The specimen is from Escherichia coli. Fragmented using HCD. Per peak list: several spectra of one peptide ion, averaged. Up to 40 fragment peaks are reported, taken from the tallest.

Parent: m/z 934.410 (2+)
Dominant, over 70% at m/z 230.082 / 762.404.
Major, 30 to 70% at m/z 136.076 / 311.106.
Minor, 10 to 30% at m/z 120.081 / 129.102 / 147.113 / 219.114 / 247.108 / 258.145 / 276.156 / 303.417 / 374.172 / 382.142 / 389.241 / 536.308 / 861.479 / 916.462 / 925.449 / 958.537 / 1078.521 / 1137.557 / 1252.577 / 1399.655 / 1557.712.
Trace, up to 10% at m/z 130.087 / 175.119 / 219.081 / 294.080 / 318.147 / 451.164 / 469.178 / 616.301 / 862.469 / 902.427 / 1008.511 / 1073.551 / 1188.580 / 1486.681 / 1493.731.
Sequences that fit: {"YM(ox)ASFDEM(ox)VPEFIEK": "99%"}
Mods: oxidation on M2 and oxidation on M8 | Intensity explained: 72% | Backbone bonds with an ion: 12 of 14 | Protein match: Putative uncharacterized protein ExoD (exoD, P75717) | Residues: 56-70
Peak assignments: [(120.08, "immonium F"), (129.10, "y1-H2O"), (130.09, "y1-NH3"), (136.08, "immonium Y"), (147.11, "y1"), (219.08, "int M(ox)A"), (247.11, "b2-CH4SO"), (258.15, "y2-H2O"), (276.16, "y2"), (311.11, "b2"), (318.15, "b3-CH4SO"), (374.17, "int PEF"), (382.14, "b3"), (389.24, "y3"), (451.16, "b4-H2O"), (469.18, "b4"), (536.31, "y4"), (616.30, "int PEFIE"), (762.40, "y6"), (861.48, "y7"), (862.47, "y7 13C"), (1008.51, "y8"), (1073.55, "y9-CH4SO"), (1137.56, "y9"), (1188.58, "y10-CH4SO"), (1252.58, "y10"), (1399.66, "y11"), (1486.68, "y12"), (1493.73, "y13-CH4SO"), (1557.71, "y13")]